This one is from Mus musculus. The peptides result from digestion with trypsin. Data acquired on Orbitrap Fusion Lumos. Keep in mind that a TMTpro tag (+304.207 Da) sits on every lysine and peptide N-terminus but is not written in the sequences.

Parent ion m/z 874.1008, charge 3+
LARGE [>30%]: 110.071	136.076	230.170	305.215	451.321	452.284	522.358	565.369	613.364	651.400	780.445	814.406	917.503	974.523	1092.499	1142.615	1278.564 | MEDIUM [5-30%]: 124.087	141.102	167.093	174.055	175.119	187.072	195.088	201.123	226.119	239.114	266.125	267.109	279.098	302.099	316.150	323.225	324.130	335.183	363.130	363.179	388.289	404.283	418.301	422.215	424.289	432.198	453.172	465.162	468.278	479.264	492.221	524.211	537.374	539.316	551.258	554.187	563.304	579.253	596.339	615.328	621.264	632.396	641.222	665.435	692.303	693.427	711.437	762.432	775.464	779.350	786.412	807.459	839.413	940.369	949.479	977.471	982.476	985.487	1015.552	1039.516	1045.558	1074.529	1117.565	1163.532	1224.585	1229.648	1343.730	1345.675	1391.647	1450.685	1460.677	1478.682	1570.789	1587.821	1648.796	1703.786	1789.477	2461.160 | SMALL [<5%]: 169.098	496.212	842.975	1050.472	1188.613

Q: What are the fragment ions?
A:
451.321	y1
522.358	y2
651.400	y3
780.445	y4
917.503	y5
974.523	y6
1045.558	y7
1142.615	y8
1229.648	y9
615.328	y9^2
452.284	b1
539.316	b2
596.339	b3
814.406	b4
977.471	b5
1092.499	b6
1163.532	b7
1278.564	b8
1391.647	b9
1478.682	b10
1703.786	b13
762.432	y4-18
1460.677	b10-18
424.289	a1
786.412	a4
949.479	a5
1450.685	a10
141.102	int PA-28
167.093	int GH-28
169.098	int PA
187.072	int DA
195.088	int GH
201.123	int LS
226.119	int PAG
239.114	int HE-28
266.125	int AGH
267.109	int HE
279.098	int YD
302.099	int DAD
316.150	int DLS
324.130	int GHE
363.130	int SGW[Dioxidation]
363.179	int PAGH
453.172	int GHEE
465.162	int YDAD
492.221	int PAGHE
554.187	int GW[Dioxidation]YD
621.264	int PAGHEE
110.071	imm(H)
136.076	imm(Y)
305.215	cleaved tag

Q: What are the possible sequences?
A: FSGW[Dioxidation]YDADLSPAGHEEAK
P(correct): 90%
Not ruled out: none

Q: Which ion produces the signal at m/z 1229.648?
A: The peak at m/z 1229.648 is assigned to y9, which represents the last 9 residues (SPAGHEEAK), charge 1+.